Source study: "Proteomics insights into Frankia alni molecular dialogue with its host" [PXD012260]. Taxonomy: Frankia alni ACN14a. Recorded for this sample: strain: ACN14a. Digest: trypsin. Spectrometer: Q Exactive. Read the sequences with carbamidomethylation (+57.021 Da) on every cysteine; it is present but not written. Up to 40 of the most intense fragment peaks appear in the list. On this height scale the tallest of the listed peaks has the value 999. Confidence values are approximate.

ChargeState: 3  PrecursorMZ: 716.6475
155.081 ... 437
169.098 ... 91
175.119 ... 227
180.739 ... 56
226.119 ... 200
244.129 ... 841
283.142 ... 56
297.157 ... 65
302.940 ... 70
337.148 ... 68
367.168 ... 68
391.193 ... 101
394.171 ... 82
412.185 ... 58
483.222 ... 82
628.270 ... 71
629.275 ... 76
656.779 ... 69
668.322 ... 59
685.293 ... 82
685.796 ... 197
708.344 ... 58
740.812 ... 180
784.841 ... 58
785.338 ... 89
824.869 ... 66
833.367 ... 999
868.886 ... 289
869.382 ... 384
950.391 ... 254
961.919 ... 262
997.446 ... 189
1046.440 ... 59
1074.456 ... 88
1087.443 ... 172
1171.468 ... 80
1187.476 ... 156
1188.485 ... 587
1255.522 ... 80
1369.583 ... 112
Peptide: GPAGEAPAQGGPAHDGGTGGDSER
ID confidence: confident
Modifications: none
Formula: C85H130N30O36
Calculated mass: 2146.9264 Da
Mass error: -2.7 ppm
Matched intensity: 65%
Backbone bonds with an ion: 13 of 23
Source protein: PSP1 C-terminal domain-containing protein (FRAAL6582, Q0RBI1)
Residues: 348-371
Organism: Frankia alni
Measured neutral mass: 2146.921 Da
Residues whose order the peaks leave open: G1-P2, A8-Q9, P12-A13, D15-D21, S22-E23
Ions assigned:
155.081: b2
169.098: internal PA
175.119: y1
226.119: b3
283.142: b4
297.157: internal PAQ
391.193: y3
394.171: b5-H2O
412.185: b5
483.222: b6
628.270: y13^2
656.779: y14^2
685.293: y15^2
740.812: y16-NH3^2
784.841: y17^2
785.338: y17^2 13C
833.367: y18^2
868.886: y19^2
869.382: y19^2 13C
950.391: y10
961.919: y21^2
997.446: y22^2
1087.443: y11
1255.522: y13
1369.583: y15